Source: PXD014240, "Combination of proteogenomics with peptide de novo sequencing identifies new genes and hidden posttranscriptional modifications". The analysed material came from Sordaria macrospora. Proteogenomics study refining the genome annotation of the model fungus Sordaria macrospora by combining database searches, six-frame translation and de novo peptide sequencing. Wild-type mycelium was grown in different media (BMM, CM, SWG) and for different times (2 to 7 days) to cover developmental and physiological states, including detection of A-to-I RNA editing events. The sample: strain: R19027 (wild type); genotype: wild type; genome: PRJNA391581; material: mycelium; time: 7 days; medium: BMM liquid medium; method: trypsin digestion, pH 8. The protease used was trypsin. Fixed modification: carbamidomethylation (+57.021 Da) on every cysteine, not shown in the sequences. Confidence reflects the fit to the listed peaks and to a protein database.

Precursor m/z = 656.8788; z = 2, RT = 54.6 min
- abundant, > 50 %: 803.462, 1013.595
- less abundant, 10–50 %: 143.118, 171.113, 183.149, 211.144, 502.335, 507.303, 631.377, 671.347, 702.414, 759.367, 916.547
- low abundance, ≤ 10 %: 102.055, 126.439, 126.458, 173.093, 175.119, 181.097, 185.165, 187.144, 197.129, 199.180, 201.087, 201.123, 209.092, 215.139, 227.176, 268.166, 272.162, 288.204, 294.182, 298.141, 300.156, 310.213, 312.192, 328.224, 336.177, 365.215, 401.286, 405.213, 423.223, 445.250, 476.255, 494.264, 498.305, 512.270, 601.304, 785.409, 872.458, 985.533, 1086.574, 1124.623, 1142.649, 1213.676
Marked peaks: y_1 +R (175.119); y_2 +L (288.204); y_3 +I (401.286); y_4 +T (502.335); y_5 +E (631.377); y_6 +A (702.414); y_7 +T (803.462); y_8 +I (916.547); y_9 +P (1013.595); y_9++ (507.303); y_10 +E (1142.649); y_11 +A (1213.676); b_2 +VA (171.113); b_3 +E (300.156); y_10-H2O (1124.623); a_2 (143.118); a_3 (272.162); internal TA (173.093); internal PI-CO (183.149); internal IT-CO (187.144); internal IT-H2O (197.129); internal IL-CO (199.180); internal AE (201.087); internal PI (211.144); internal IT (215.139); internal IL (227.176); internal PIT-H2O (294.182); internal AEP (298.141); internal TIL-H2O (310.213); internal PIT (312.192); internal TIL (328.224); internal PITAE (512.270); immonium E (102.055)
Suggested sequence: VAEPITAETILR
Confidence in the match: 0.99
Modified residues: none; Formula: C58H101N15O19; Mass error: +2.5 ppm; Bond coverage: 11 of 11; Taxon: Sordaria macrospora; Precursor neutral mass: 1311.743 Da; Peptide ends: one end was not made by the enzyme